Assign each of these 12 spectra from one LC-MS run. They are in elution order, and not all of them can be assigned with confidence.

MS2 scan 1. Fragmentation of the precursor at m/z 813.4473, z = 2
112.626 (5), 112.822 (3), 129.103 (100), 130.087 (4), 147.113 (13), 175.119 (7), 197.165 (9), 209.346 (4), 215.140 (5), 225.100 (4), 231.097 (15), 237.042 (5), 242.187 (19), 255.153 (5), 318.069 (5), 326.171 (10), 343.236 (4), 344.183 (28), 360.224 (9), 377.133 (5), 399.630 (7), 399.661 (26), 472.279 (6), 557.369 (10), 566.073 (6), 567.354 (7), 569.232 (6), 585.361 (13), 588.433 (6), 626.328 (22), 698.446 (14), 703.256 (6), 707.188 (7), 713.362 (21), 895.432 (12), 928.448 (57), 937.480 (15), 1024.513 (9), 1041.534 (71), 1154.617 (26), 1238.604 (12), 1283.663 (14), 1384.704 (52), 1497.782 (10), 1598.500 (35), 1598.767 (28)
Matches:
1) KLTEIINTSHENVK	almost certain
Intensity explained: 72%
Backbone bonds with an ion: 10 of 13
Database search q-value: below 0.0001
Annotated peaks: 129.103 [y1-H2O], 130.087 [y1-NH3], 147.113 [y1], 215.140 [internal LT], 225.100 [internal SH], 231.097 [internal TE], 242.187 [b2], 326.171 [internal LTE-H2O], 343.236 [b3], 344.183 [internal LTE], 360.224 [y3], 472.279 [b4], 557.369 [a5], 567.354 [b5-H2O], 585.361 [b5], 626.328 [y5], 698.446 [b6], 713.362 [y6], 928.448 [y8], 1024.513 [y9-NH3], 1041.534 [y9], 1154.617 [y10], 1283.663 [y11], 1384.704 [y12], 1497.782 [y13]

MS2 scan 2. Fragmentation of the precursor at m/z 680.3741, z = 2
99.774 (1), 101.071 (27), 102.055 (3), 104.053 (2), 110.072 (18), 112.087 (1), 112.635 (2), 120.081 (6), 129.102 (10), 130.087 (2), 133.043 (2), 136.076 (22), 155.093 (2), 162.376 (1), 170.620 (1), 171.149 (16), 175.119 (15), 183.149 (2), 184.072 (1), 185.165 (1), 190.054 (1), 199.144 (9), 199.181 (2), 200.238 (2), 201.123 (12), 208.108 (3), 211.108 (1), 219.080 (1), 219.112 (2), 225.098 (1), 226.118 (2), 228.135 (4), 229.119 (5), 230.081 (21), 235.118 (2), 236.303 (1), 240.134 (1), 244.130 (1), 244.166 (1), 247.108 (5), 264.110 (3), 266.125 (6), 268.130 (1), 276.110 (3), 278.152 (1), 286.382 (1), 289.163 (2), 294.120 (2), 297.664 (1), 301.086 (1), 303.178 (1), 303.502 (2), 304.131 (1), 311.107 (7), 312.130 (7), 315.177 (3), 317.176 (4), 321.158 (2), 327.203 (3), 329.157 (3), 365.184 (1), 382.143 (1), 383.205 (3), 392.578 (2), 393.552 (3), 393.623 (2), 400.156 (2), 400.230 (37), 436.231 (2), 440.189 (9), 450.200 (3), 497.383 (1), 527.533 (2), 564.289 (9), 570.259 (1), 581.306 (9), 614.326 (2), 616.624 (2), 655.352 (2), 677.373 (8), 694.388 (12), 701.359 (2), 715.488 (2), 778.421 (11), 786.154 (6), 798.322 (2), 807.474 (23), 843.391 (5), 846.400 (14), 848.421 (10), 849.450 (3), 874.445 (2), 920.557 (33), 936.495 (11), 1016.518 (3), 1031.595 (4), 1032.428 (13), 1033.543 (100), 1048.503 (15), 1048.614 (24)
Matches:
1) VVQPSATIQFNR	almost certain
Intensity explained: 35%
Backbone bonds with an ion: 9 of 11
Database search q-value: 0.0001
Annotated peaks: 101.071 [immonium Q], 112.087 [immonium R-NH3], 120.081 [immonium F], 171.149 [a2], 175.119 [y1], 199.144 [b2], 289.163 [y2], 327.203 [b3], 436.231 [y3], 564.289 [y4], 581.306 [y10++], 677.373 [y5], 778.421 [y6], 936.495 [y8], 1016.518 [y9-NH3], 1033.543 [y9]
Probably mixed in: YM[Oxidation]AEFSVDPQR, charge 2, m/z 679.81; its peaks: 303.178 [y2], 311.107 [b2], 382.143 [b3], 400.230 [y3], 614.326 [y5], 701.359 [y6], 1048.503 [y9]

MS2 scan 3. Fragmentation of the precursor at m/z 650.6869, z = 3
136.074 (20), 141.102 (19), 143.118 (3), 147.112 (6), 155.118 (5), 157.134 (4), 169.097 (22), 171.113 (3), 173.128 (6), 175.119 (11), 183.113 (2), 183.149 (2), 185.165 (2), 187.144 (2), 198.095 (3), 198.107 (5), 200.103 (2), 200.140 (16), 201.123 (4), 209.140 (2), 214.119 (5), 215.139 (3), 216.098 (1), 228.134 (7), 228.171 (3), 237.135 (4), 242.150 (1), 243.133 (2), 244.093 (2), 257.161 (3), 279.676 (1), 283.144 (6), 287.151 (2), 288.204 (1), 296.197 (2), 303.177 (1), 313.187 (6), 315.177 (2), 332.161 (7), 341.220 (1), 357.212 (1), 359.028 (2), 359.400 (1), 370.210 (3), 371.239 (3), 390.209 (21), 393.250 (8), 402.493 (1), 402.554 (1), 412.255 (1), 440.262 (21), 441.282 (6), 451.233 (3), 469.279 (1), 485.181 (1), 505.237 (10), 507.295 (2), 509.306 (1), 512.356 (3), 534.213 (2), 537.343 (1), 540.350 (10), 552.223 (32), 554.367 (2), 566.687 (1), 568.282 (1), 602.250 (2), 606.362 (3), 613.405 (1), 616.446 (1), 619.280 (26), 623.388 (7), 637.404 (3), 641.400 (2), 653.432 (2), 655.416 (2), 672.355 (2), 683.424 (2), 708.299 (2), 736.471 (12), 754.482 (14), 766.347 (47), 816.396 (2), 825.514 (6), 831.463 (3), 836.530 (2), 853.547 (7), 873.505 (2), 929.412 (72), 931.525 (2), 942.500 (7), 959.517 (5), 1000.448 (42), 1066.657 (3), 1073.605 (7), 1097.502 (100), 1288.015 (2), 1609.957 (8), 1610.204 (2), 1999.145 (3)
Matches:
1) VKNVVITVPAYFNDSQR	almost certain
Intensity explained: 66%
Backbone bonds with an ion: 14 of 16
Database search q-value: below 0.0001
Annotated peaks: 136.074 [immonium Y], 141.102 [internal PA-CO], 169.097 [internal PA], 173.128 [internal TV-CO], 175.119 [y1], 183.113 [internal TV-H2O], 187.144 [internal IT-CO], 201.123 [internal TV], 214.119 [internal NV], 215.139 [internal IT], 216.098 [internal SQ], 228.171 [b2], 303.177 [y2], 313.187 [internal NVV], 332.161 [internal PAY], 390.209 [y3], 441.282 [b4], 505.237 [y4], 512.356 [a5], 540.350 [b5], 602.250 [y5-NH3], 619.280 [y5], 653.432 [b6], 708.299 [internal PAYFND], 736.471 [b7-H2O], 754.482 [b7], 766.347 [y6], 836.530 [b8-NH3], 853.547 [b8], 929.412 [y7], 1000.448 [y8], 1097.502 [y9]

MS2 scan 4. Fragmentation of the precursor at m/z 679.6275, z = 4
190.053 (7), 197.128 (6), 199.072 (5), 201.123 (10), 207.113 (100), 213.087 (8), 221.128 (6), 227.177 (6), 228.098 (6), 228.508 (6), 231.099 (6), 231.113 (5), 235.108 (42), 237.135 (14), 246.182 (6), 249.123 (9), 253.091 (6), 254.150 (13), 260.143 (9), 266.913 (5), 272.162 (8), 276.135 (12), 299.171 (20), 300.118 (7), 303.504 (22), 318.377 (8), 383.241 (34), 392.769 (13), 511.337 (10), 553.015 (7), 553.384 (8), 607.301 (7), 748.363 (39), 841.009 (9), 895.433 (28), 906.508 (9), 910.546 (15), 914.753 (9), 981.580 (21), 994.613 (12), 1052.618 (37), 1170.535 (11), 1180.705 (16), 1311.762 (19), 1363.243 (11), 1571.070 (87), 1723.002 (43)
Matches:
1) AISFTGSTEVGQLIMKAAATNIKHVK	highly likely
Intensity explained: 30%
Backbone bonds with an ion: 10 of 25
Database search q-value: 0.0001
Annotated peaks: 246.182 [y2], 254.150 [b3-H2O], 272.162 [b3], 299.171 [internal GQL], 383.241 [y3], 511.337 [y4], 910.546 [y8], 981.580 [y9], 1052.618 [y10], 1180.705 [y11], 1311.762 [y12], 1723.002 [y16]

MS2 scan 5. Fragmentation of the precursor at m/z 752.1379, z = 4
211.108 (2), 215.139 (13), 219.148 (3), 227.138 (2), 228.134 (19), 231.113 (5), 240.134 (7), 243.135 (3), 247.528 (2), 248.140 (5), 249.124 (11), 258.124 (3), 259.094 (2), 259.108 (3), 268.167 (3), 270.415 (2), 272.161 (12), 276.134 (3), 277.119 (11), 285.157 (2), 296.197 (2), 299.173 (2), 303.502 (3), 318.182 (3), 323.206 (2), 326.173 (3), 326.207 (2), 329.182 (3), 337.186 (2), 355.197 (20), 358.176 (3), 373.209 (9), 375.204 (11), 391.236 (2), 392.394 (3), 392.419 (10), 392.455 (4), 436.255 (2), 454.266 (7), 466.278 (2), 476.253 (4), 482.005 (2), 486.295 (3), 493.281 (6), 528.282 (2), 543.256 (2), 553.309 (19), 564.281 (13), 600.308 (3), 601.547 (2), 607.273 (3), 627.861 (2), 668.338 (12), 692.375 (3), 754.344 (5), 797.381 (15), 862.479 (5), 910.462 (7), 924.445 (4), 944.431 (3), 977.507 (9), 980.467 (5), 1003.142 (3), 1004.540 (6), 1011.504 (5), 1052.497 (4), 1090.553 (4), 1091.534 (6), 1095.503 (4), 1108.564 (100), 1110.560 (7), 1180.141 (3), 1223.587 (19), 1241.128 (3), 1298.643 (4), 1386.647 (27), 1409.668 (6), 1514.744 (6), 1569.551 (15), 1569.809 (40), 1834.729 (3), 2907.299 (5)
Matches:
1) SALTVQFVQGIFAEKYDPTIEDSYRK	highly likely
Intensity explained: 56%
Backbone bonds with an ion: 12 of 25
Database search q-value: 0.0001
Annotated peaks: 215.139 [internal LT], 228.134 [internal VQ], 243.135 [internal IE], 248.140 [internal QF-CO], 272.161 [b3], 276.134 [internal QF], 285.157 [internal VQG], 299.173 [internal QGI], 318.182 [internal GIF], 329.182 [internal TVQ], 355.197 [b4-H2O], 373.209 [b4], 375.204 [internal VQF], 454.266 [b5-H2O], 466.278 [y3], 476.253 [internal TVQF], 553.309 [y4], 668.338 [y5], 797.381 [y6], 910.462 [y7], 1011.504 [y8], 1090.553 [y9-H2O], 1091.534 [y9-NH3], 1108.564 [y9], 1223.587 [y10], 1386.647 [y11], 1514.744 [y12]

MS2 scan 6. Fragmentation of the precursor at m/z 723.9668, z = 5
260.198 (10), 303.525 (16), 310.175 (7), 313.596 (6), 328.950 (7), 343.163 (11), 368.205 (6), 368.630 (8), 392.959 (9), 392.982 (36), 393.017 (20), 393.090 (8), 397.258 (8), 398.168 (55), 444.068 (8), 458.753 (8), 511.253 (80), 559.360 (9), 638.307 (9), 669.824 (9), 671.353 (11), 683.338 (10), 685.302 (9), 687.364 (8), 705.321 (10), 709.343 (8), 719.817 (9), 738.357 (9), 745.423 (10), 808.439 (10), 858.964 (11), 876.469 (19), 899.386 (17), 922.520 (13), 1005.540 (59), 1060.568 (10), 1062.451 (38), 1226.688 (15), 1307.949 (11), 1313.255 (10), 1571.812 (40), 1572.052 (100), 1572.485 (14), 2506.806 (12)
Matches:
1) DPANIPWDKDGAEYVVESTGVFTTIDKAQAHIK	about even
Annotated peaks: 260.198 [y2], 397.258 [y3], 398.168 [b4], 511.253 [b5], 705.321 [b13++], 858.964 [y16++]

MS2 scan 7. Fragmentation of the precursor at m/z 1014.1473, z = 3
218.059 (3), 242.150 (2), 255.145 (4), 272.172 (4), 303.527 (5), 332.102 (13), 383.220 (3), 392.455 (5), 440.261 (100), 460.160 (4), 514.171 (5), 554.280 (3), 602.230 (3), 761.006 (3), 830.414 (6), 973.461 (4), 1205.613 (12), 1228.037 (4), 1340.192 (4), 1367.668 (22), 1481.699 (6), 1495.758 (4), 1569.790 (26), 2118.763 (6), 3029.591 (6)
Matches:
1) C[Carbamidomethyl]GNQAALMELDDNLKYNFLQFDPAPR	highly likely
Intensity explained: 67%
Backbone bonds with an ion: 9 of 25
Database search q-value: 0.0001
Annotated peaks: 218.059 [b2], 242.150 [internal LQ], 255.145 [y2-NH3], 272.172 [y2], 332.102 [b3], 440.261 [y4], 460.160 [b4], 514.171 [b5-NH3], 602.230 [b6], 830.414 [y7], 1367.668 [y11], 1495.758 [y12]

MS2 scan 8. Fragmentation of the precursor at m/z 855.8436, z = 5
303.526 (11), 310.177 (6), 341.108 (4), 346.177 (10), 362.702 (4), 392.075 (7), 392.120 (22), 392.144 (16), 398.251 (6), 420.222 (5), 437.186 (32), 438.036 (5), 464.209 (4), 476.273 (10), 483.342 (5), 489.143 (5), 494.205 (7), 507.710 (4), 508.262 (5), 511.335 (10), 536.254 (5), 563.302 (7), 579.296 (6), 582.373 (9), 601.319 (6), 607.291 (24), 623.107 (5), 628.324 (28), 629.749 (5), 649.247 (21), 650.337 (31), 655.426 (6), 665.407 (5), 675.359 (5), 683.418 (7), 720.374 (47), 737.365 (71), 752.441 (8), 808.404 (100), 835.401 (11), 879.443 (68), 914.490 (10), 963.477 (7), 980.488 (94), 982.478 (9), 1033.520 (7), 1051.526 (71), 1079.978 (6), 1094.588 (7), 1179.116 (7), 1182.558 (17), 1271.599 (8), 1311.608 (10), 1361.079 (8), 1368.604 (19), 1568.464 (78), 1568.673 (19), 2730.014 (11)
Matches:
1) RLQIATC[Carbamidomethyl]ANQDPLEGTTGLKPLLGIDVWEHAYYLQYK	about even
Annotated peaks: 310.177 [y2], 398.251 [b3], 420.222 [y3-H2O], 483.342 [a4], 511.335 [b4], 582.373 [b5], 655.426 [a6], 665.407 [b6-H2O], 683.418 [b6], 914.490 [b8]

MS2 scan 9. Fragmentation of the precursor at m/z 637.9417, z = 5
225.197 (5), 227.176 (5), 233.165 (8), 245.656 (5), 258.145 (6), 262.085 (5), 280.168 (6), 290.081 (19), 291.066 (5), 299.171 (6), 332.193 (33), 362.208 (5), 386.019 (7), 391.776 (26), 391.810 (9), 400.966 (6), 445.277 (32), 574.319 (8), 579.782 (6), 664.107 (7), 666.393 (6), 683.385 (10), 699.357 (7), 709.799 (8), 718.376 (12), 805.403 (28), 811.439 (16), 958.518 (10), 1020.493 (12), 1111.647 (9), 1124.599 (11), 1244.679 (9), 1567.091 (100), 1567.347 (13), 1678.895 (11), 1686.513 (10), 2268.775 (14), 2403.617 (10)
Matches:
1) IAERYNIC[Carbamidomethyl]HLSTGDILRAIIASGSELGQK	highly likely
Intensity explained: 29%
Backbone bonds with an ion: 7 of 28
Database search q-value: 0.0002
Annotated peaks: 258.145 [y2-NH3], 299.171 [internal LGQ], 332.193 [y3], 445.277 [y4], 574.319 [y5], 718.376 [y7], 805.403 [y8], 958.518 [y19++], 1020.493 [b8]

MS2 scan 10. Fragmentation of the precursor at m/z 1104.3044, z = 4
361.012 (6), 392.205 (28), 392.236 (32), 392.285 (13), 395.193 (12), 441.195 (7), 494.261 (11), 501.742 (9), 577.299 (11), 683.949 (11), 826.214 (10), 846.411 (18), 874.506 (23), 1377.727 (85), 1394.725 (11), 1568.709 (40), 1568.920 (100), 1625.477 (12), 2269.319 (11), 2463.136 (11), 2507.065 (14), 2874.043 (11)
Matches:
1) M[Oxidation]M[Oxidation]EPVIIATEADEITPDDIINPPAEVTVPFMQPYIVQVR	about even
Annotated peaks: 395.193 [internal PPAE], 441.195 [internal PDDI], 494.261 [internal PPAEV], 846.411 [b7], 874.506 [y7], 1377.727 [y11]

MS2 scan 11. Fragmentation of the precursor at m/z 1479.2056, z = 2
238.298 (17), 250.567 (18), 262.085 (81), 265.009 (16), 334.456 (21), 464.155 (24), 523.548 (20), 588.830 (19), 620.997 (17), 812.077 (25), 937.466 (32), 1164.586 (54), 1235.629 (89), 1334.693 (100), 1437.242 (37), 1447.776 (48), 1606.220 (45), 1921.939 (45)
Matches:
1) NM[Oxidation]ITGTSQADC[Carbamidomethyl]AMLIVAAGVGEFEAGISK	about even
Annotated peaks: 262.085 [b2], 937.466 [y9], 1164.586 [y12], 1235.629 [y13], 1334.693 [y14], 1447.776 [y15]

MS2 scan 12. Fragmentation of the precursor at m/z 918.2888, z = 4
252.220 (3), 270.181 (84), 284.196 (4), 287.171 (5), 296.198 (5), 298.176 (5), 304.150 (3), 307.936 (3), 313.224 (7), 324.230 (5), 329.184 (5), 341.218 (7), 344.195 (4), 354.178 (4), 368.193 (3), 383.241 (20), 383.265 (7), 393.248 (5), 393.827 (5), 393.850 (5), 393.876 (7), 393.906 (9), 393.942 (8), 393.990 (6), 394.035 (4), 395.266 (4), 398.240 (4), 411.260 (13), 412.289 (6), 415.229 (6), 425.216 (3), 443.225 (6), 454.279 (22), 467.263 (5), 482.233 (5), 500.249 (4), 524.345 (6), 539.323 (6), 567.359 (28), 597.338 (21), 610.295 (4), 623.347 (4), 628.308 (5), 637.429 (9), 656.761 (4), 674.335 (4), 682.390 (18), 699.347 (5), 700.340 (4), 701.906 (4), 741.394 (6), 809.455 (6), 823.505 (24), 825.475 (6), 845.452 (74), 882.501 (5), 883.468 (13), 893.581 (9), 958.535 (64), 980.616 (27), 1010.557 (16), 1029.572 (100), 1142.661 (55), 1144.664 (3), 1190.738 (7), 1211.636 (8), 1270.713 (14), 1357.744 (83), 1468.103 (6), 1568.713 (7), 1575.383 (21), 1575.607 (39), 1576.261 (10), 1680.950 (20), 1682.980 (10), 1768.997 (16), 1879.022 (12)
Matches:
1) VAVLGASGGIGQPLSLLLKQSPLISQLALYDIAHVK	highly likely
Intensity explained: 63%
Backbone bonds with an ion: 16 of 35
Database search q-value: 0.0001
Annotated peaks: 270.181 [b3], 284.196 [internal AVL], 298.176 [internal PLS], 324.230 [internal PLI], 329.184 [internal ISQ], 341.218 [internal AVLG], 344.195 [internal KQS], 383.241 [y3], 383.265 [b4], 411.260 [internal PLSL], 454.279 [y4], 524.345 [internal PLSLL], 567.359 [y5], 637.429 [internal PLSLLL], 682.390 [y6], 825.475 [b10], 845.452 [y7], 882.501 [b11], 958.535 [y8], 1010.557 [b12], 1029.572 [y9], 1142.661 [y10], 1270.713 [y11], 1357.744 [y12], 1680.950 [y15], 1879.022 [y17-NH3]

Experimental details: This one is from Schistosoma mansoni. The study maps the proteins of the esophagus and gut of adult Schistosoma mansoni to find vaccine candidates targeted by protective immunity. Dissected esophageal fragments and male heads were compared by shotgun proteomics with the posterior third of the male body, used as a reference proteome for relative quantification. Recorded for this sample: material: esophageal fragment; time: adult, 45 days after mouse infection. Proteins were digested with trypsin.